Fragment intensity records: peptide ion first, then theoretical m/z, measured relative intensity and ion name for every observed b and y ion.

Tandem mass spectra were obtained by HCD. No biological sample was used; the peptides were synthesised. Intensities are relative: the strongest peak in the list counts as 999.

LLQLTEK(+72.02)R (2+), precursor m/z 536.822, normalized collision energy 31
175.119[345] [y1]
227.175[411] [b2]
303.166[108] [y4(2+)]
355.234[322] [b3]
359.708[6] [y5(2+)]
375.235[284] [y2]
423.738[41] [y6(2+)]
468.318[34] [b4]
480.280[72] [y7(2+)]
504.278[260] [y3]
569.366[4] [b5]
605.325[778] [y4]
718.409[833] [y5]
846.468[999] [y6]
959.552[157] [y7]

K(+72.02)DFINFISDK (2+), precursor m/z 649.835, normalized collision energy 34
147.113[310] [y1]
262.140[215] [y2]
316.150[919] [b2]
349.172[999] [y3]
462.256[407] [y4]
463.219[902] [b3]
576.303[63] [b4]
609.324[328] [y5]
690.346[74] [b5]
723.367[726] [y6]
836.451[422] [y7]
983.520[648] [y8]
1098.547[607] [y9]

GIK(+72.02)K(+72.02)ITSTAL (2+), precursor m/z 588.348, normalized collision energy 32
132.102[998] [y1]
171.113[398] [b2]
203.139[999] [y2]
304.187[165] [y3]
342.718[38] [b5(2+)]
371.229[553] [b3]
391.219[111] [y4]
393.242[756] [b6(2+)]
492.266[127] [y5]
571.345[875] [b4]
684.429[503] [b5]
785.477[803] [b6]
872.509[66] [b7]
973.556[45] [b8]

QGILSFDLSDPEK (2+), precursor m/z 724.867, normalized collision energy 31
147.113[273] [y1]
186.087[488] [b2]
276.155[93] [y2]
299.171[760] [b3]
373.208[999] [y3]
412.255[39] [b4]
475.727[8] [y8(2+)]
488.235[198] [y4]
499.287[10] [b5]
575.267[194] [y5]
575.785[6] [y10(2+)]
632.327[2] [y11(2+)]
646.356[5] [b6]
688.351[275] [y6]
803.378[313] [y7]
950.447[413] [y8]
1037.479[745] [y9]
1076.526[23] [b10]
1150.563[515] [y10]
1263.647[68] [y11]
1302.621[14] [b12]
1320.668[35] [y12]

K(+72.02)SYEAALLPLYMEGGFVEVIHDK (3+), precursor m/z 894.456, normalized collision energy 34
147.113[369] [y1]
200.103[65] [y3(2+)]
262.140[205] [y2]
288.155[382] [b2]
399.199[999] [y3]
451.219[350] [b3]
474.755[169] [b8(2+)]
512.283[567] [y4]
580.261[111] [b4]
611.351[325] [y5]
722.336[258] [b6]
740.394[388] [y6]
835.420[681] [b7]
839.462[346] [y7]
867.432[191] [y15(2+)]
948.504[431] [b8]
1043.552[250] [y9]
1045.556[105] [b9]
1100.573[868] [y10]
1229.616[566] [y11]
1360.657[592] [y12]
1523.720[329] [y13]
1636.804[111] [y14]
1733.857[501] [y15]

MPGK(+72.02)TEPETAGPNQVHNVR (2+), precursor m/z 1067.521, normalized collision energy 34
175.119[171] [y1]
229.101[42] [b2]
274.187[69] [y2]
286.122[21] [b3]
388.230[99] [y3]
486.238[179] [b4]
525.289[203] [y4]
587.286[71] [b5]
624.358[68] [y5]
709.860[55] [y13(2+)]
716.328[96] [b6]
752.416[24] [y6]
963.512[119] [y8]
1002.001[134] [y18(2+)]
1020.533[342] [y9]
1091.570[149] [y10]
1192.618[173] [y11]
1321.661[57] [y12]
1418.714[999] [y13]
1547.756[195] [y14]
1648.804[233] [y15]
1905.941[37] [y17]

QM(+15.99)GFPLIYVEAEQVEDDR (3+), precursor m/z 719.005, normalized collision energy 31
175.119[492] [y1]
203.090[94] [y3(2+)]
276.101[47] [b2]
290.146[281] [y2]
405.173[438] [y3]
480.191[248] [b4]
534.215[593] [y4]
633.284[216] [y5]
690.328[665] [b6]
761.342[111] [y6]
803.412[999] [b7]
890.385[509] [y7]
961.422[464] [y8]
966.475[70] [b8]
1090.465[380] [y9]
1189.533[16] [y10]
1352.596[131] [y11]
1465.681[52] [y12]

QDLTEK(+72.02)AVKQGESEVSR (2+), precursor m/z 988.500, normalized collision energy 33
175.119[748] [y1]
244.093[999] [b2]
262.151[201] [y2]
357.177[310] [b3]
577.294[288] [y5]
706.337[195] [y6]
763.358[202] [y7]
808.394[256] [b14(2+)]

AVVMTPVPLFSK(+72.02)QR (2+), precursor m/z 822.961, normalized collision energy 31
171.113[362] [b2]
175.119[82] [y1]
270.181[446] [b3]
303.178[22] [y2]
401.222[73] [b4]
474.269[195] [y7(2+)]
502.269[89] [b5]
503.294[29] [y3]
523.803[21] [y8(2+)]
572.330[19] [y9(2+)]
590.326[47] [y4]
599.322[17] [b6]
622.854[16] [y10(2+)]
688.374[1] [y11(2+)]
698.391[9] [b7]
737.394[44] [y5]
850.478[19] [y6]
947.531[515] [y7]
1046.599[44] [y8]
1143.652[999] [y9]
1244.700[215] [y10]
1375.740[123] [y11]
1474.809[22] [y12]

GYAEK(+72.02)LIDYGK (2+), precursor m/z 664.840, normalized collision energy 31
147.113[260] [y1]
204.134[559] [y2]
221.092[999] [b2]
292.129[364] [b3]
298.158[8] [y5(2+)]
311.148[2] [b5(2+)]
367.198[668] [y3]
421.172[173] [b4]
454.758[93] [y7(2+)]
482.225[858] [y4]
519.279[61] [y8(2+)]
554.798[20] [y9(2+)]
595.309[606] [y5]
621.288[120] [b5]
636.330[25] [y10(2+)]
708.393[653] [y6]
734.372[84] [b6]
847.456[14] [b7]
908.509[458] [y7]
962.483[16] [b8]
1037.551[298] [y8]
1108.589[507] [y9]
1125.546[9] [b9]